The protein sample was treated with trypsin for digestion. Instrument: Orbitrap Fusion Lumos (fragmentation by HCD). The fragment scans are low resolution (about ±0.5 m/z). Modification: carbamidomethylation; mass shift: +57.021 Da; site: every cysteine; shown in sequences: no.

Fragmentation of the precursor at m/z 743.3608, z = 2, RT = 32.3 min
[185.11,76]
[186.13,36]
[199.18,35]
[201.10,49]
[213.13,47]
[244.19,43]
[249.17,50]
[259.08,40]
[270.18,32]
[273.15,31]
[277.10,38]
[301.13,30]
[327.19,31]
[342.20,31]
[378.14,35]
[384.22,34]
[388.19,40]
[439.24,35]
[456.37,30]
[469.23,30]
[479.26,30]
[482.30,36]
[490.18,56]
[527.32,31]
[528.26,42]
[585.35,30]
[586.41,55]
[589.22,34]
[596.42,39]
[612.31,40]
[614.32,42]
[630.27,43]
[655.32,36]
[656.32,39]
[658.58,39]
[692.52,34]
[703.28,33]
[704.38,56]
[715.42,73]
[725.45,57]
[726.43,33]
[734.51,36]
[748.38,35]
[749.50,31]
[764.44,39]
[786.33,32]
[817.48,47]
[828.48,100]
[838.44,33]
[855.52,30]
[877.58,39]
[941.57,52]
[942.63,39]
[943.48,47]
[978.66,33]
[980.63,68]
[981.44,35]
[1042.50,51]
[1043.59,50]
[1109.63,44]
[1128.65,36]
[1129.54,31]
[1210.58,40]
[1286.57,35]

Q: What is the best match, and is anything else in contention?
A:
  ISNETIIEM(ox)YEK - 99%

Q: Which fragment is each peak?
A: [(201.10, "b2"), (439.24, "y3"), (527.32, "b5-H2O"), (586.41, "y4"), (715.42, "y5"), (734.51, "precursor-H2O²⁺"), (828.48, "y6"), (941.57, "y7"), (942.63, "y7 M+1"), (1042.50, "y8"), (1210.58, "b10")]

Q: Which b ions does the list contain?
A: b2 and b10.

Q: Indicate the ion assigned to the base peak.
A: That peak, m/z 828.48, is y6: the last 6 residues (IEMYEK), charge 1+.

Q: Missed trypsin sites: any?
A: No, none.

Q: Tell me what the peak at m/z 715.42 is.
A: m/z 715.42 = y5; the last 5 residues (EMYEK), charge 1+.